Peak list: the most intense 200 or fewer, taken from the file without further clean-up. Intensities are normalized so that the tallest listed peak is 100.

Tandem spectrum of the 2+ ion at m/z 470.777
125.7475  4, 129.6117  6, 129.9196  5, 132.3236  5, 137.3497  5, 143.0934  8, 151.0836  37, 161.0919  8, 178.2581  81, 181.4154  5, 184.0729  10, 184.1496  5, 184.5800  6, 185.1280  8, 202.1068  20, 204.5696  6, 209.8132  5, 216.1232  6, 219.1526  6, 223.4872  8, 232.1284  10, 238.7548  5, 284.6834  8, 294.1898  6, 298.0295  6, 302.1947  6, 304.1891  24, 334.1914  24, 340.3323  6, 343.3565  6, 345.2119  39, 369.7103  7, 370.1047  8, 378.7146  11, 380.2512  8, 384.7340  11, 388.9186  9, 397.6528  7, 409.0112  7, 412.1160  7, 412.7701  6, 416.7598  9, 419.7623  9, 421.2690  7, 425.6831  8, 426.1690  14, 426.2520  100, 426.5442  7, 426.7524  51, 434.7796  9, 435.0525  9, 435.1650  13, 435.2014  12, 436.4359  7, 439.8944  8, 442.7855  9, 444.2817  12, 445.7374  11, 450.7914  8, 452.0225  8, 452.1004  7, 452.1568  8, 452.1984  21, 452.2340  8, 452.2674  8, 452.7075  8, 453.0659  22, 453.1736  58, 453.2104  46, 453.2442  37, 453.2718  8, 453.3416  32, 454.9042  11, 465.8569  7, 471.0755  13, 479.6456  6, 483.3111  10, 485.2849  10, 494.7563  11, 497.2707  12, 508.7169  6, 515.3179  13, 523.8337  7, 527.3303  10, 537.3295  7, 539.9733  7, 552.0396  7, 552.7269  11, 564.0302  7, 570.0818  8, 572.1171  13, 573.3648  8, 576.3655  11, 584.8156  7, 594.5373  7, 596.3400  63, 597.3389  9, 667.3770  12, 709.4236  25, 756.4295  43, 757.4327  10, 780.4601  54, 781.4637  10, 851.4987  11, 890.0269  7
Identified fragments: 161.0919 [y2 +AA], 232.1284 [y3 +A], 345.2119 [y4 +L], 444.2817 [y5 +V], 515.3179 [y6 +A], 756.4295 [y9 +PGS], 185.1280 [b2 +AL], 497.2707 [b6], 596.3400 [b7 +V], 709.4236 [b8 +L], 780.4601 [b9 +A], 851.4987 [b10 +A], 597.3389 [b7 M+1], 757.4327 [y9 M+1], 781.4637 [b9 M+1]
Sequence: ALPGSAVLAAA
Estimated probability: 0.99
Close rivals: -
Formula: C42H73N11O13
Monoisotopic mass: 939.5389 Da
Cleavages seen: 7 of 10
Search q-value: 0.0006
Measured neutral mass: 939.539 Da

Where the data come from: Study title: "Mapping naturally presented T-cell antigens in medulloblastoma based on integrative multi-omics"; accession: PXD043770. Species sampled: Homo sapiens. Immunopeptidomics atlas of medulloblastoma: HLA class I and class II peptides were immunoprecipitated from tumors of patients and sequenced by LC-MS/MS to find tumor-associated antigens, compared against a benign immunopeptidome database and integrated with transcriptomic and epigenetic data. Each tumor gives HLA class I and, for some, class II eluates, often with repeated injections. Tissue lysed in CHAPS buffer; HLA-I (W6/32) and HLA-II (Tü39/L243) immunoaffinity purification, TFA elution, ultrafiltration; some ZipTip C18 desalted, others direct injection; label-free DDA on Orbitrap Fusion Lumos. Conditions of this sample: material: brain tumor tissue; clinical group: medulloblastoma; extract: HLA class I immunoprecipitation (W6/32). Peptides analyzed as is, no protease digest. Spectra were recorded on Orbitrap Fusion Lumos using CID fragmentation.